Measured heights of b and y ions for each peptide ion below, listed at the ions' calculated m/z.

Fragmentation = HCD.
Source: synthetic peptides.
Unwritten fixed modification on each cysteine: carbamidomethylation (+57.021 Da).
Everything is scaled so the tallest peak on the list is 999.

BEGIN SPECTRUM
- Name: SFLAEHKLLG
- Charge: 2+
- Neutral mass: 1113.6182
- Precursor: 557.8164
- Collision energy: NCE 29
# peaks
[189.123, 340] y_2
[235.108, 999] b_2
[348.192, 320] b_3
[440.766, 410] y_8²⁺
[463.758, 370] b_8²⁺
[520.300, 549] b_9²⁺
[567.361, 360] y_5
[767.441, 420] y_7
[813.425, 230] b_7
[880.525, 370] y_8
[926.509, 390] b_8
END SPECTRUM

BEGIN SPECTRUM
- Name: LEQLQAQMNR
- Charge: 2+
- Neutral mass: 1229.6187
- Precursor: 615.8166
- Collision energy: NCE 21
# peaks
[175.119, 102] y_1
[243.134, 435] b_2
[289.162, 205] y_2
[371.193, 717] b_3
[374.182, 26] y_6²⁺
[420.202, 359] y_3
[484.277, 359] b_4
[494.753, 948] y_8²⁺
[548.261, 461] y_4
[559.275, 154] y_9²⁺
[612.335, 359] b_5
[619.298, 948] y_5
[683.372, 230] b_6
[747.357, 999] y_6
[811.431, 128] b_7
[860.441, 640] y_7
[942.471, 102] b_8
[988.499, 538] y_8
[1056.514, 77] b_9
[1117.542, 26] y_9
END SPECTRUM

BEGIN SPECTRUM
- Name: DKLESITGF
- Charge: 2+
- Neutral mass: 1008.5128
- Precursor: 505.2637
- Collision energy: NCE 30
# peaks
[166.086, 999] y_1
[223.108, 909] y_2
[244.129, 110] b_2
[324.155, 460] y_3
[357.213, 80] b_3
[394.213, 40] b_7²⁺
[437.239, 20] y_4
[486.256, 220] b_4
[524.271, 20] y_5
[573.288, 180] b_5
[686.372, 190] b_6
[766.398, 20] y_7
[787.420, 110] b_7
[844.441, 110] b_8
END SPECTRUM

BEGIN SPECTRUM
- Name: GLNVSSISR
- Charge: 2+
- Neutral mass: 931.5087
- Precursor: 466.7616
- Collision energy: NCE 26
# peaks
[171.113, 150] b_2
[175.119, 10] y_1
[262.151, 40] y_2
[285.156, 310] b_3
[375.235, 40] y_3
[381.709, 50] y_7²⁺
[384.224, 80] b_4
[462.267, 200] y_4
[471.256, 20] b_5
[549.299, 999] y_5
[648.367, 280] y_6
[762.410, 440] y_7
END SPECTRUM

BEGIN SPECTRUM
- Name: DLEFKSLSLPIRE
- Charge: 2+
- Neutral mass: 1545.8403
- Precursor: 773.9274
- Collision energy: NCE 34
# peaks
[148.060, 60] y_1
[229.118, 719] b_2
[304.162, 60] y_2
[358.161, 839] b_3
[417.246, 30] y_3
[505.229, 120] b_4
[514.298, 519] y_4
[521.816, 210] y_9²⁺
[595.351, 200] y_10²⁺
[627.382, 180] y_5
[633.324, 20] b_5
[659.872, 100] y_11²⁺
[700.401, 40] b_12²⁺
[714.414, 460] y_6
[716.414, 150] y_12²⁺
[720.356, 90] b_6
[827.499, 320] y_7
[833.440, 40] b_7
[914.531, 999] y_8
[920.472, 20] b_8
[1033.556, 20] b_9
[1042.625, 300] y_9
[1189.694, 130] y_10
[1318.737, 50] y_11
END SPECTRUM

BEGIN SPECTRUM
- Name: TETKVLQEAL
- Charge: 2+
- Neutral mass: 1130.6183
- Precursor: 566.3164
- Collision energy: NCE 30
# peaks
[132.102, 829] y_1
[203.139, 759] y_2
[231.098, 999] b_2
[332.145, 100] b_3
[332.182, 70] y_3
[336.700, 40] b_6²⁺
[400.729, 180] b_7²⁺
[460.240, 170] y_4
[465.251, 380] b_8²⁺
[500.769, 90] b_9²⁺
[559.309, 270] b_5
[573.324, 50] y_5
[672.393, 320] y_6
[800.451, 500] b_7
[901.535, 609] y_8
[929.494, 569] b_8
[1000.531, 270] b_9
END SPECTRUM

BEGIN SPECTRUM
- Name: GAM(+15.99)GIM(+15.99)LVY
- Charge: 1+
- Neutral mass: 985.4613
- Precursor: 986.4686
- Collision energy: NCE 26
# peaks
[276.101, 20] b_3
[333.123, 70] b_4
[446.207, 180] b_5
[541.269, 170] y_4
[593.242, 280] b_6
[706.326, 509] b_7
[805.395, 999] b_8
[858.410, 60] y_7
END SPECTRUM